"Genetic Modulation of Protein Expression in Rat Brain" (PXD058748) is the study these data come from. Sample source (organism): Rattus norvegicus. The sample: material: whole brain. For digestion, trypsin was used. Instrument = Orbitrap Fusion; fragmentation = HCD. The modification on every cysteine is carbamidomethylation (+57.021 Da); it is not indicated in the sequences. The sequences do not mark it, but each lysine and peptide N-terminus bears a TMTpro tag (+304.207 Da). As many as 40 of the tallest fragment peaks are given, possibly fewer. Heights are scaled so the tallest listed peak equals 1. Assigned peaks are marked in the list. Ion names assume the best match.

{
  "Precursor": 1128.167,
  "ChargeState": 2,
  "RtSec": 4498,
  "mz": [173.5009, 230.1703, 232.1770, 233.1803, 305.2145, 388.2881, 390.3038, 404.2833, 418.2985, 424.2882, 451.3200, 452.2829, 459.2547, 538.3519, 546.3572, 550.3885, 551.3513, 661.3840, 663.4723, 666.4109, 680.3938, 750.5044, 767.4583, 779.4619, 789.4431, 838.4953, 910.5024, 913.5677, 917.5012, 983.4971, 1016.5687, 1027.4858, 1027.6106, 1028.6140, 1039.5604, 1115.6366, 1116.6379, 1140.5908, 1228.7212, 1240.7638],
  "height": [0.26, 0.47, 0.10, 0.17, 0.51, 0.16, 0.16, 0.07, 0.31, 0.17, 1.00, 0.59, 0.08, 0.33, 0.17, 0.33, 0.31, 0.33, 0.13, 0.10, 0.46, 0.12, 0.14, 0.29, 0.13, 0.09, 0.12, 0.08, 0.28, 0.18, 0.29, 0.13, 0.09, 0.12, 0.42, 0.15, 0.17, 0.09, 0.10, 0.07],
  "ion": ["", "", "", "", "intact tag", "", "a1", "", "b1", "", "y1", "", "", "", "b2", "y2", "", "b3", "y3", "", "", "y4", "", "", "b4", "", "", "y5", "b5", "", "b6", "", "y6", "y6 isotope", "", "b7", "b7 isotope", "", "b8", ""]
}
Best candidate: LQDQQVVINYSIVK, 99%
Modified residues: only the fixed ones
Calculated monoisotopic mass: 2254.3182 Da
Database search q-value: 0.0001
Observed mass: 2254.319 Da
Stretches of unproven order: none
Likely also present: FVEVMTEYNATQSK/2 at m/z 1128.10, with y2 at 538.3519 | b2 at 551.3513 | y3 at 666.4109 | b3 at 680.3938 | y4 at 767.4583 | b4 at 779.4619 | y5 at 838.4953 | b5 at 910.5024 | b7 at 1140.5908